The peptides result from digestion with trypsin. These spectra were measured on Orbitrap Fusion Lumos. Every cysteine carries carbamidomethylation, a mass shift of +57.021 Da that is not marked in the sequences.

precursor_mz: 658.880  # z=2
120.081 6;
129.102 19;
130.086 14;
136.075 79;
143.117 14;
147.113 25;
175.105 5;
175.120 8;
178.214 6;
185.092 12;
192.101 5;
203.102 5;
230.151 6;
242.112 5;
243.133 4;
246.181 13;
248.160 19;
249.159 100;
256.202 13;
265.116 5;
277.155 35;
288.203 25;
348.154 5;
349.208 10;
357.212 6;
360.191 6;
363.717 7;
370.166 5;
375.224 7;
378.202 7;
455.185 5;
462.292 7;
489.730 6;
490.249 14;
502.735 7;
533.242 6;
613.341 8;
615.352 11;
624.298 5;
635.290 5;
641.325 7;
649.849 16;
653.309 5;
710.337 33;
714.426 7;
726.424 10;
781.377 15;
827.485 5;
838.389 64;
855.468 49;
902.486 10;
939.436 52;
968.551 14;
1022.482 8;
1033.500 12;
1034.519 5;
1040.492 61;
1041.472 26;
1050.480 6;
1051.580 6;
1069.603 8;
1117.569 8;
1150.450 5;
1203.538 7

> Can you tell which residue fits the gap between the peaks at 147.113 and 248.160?
The gap is 101.047, which matches threonine (T), residue mass 101.048.

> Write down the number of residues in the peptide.
11 residues.

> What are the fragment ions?
129.102 = y1-H2O, 130.086 = y1-NH3, 147.113 = y1, 230.151 = y2-H2O, 248.160 = y2, 349.208 = y3, 363.717 = b6^2, 462.292 = y4, 613.341 = b5, 726.424 = b6, 855.468 = b7, 968.551 = b8, 1051.580 = b9-H2O, 1069.603 = b9

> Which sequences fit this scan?
RNTQLLELTTK, probability 0.99